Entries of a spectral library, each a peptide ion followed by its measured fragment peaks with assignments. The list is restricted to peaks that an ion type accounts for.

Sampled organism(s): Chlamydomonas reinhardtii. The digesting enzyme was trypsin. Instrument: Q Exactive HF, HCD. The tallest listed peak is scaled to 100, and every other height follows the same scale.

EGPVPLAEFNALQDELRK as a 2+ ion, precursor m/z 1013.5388
147.113; 26 [y1]
187.072; 20 [b2]
266.114; 39 [b3-H2O]
282.180; 18 [internal PLA]
284.125; 12 [b3]
416.299; 14 [y3]
545.337; 14 [y4]
822.445; 13 [y14(2+)]
1086.593; 15 [y9]
1233.670; 23 [y10]
1362.689; 17 [y11]
1433.746; 16 [y12]
1643.874; 100 [y14]
Posterior probability: 99%